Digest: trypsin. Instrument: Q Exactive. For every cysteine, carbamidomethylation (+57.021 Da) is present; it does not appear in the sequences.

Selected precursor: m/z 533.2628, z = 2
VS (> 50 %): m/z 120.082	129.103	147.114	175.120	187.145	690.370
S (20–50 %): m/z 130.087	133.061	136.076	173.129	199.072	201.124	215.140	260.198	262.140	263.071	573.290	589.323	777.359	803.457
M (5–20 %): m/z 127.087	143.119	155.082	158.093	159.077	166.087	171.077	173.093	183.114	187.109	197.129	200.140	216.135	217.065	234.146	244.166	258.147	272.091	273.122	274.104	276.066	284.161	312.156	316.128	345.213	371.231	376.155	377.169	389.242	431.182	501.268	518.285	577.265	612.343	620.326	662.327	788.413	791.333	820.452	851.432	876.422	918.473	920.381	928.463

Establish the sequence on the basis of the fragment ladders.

Precursor at m/z 533.2628 and 2+, hence neutral mass 1064.511 Da.

y-ion ladder, read starting at the C-terminus, from H2O plus a proton (19.018):
y1 147.114: +128.096 = K
y2 260.198: +113.084 = L/I
y3 389.242: +129.044 = E
y4 518.285: +129.043 = E
y5 589.323: +71.038 = A
y6 690.370: +101.047 = T
y7 803.457: +113.087 = L/I
Mass difference, last y ion to MH+: 262.06 = a gap that may be D + M(+15.99), or M + M (this step gives no order)

From a start of one proton (1.007), the b ions read from the N-terminal end:
b2 263.071: +262.064 = a gap that may be D + M(+15.99), or M + M (this step gives no order)
b3 376.155: +113.084 = L/I

Reading, N- to C-terminus: [262.064]LTAEELK (unresolved stretches are given as masses). Read L as L or I.

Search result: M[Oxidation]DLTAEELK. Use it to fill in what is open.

M[Oxidation]D weighs 262.062, for the gap of 262.064.
Calculated mass 1064.506 Da; observed 1064.511 Da.

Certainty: 0.99
Interpreted peaks: 147.11 -> y1; 260.20 -> y2; 389.24 -> y3; 518.29 -> y4; 589.32 -> y5; 690.37 -> y6; 803.46 -> y7; 263.07 -> b2; 376.16 -> b3; 129.10 -> y1-H2O; 130.09 -> y1-NH3; 371.23 -> y3-H2O; 199.07 -> b2-CH4SO; 312.16 -> b3-CH4SO; 431.18 -> int. TAEE